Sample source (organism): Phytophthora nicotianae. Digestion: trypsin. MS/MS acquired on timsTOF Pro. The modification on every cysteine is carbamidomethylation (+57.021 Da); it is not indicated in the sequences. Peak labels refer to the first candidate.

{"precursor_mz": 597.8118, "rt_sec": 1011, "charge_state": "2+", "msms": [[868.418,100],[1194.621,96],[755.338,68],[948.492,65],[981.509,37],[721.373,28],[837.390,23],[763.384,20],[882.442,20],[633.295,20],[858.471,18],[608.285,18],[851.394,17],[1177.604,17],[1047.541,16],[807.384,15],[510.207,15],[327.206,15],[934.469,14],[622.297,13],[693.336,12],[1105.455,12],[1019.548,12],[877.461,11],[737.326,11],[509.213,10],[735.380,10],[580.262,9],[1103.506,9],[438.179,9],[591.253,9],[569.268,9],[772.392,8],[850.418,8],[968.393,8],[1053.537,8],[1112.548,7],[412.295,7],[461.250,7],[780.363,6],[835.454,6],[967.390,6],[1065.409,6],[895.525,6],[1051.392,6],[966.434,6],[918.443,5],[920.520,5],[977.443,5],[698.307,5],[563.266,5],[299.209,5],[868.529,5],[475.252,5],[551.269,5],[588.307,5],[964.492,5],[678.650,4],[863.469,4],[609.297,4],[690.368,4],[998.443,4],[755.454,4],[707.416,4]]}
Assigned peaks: 569.268: y5+ | 698.307: y6+ | 755.338: y7+ | 868.418: y8+ | 981.509: y9+ | 327.206: b4+ | 877.461: b9+ | 948.492: b10+ | 1047.541: b11+ | 737.326: y7-H2O+ | 850.418: y8-H2O+ | 851.394: y8-NH3+ | 964.492: y9-NH3+ | 299.209: a4+ | 1194.621: precursor+
Best match: AAAILGEHNAVE, probability 0.99
Calculated mass: 1193.6041 Da; Mass error: +4.2 ppm; Measured neutral mass: 1193.609 Da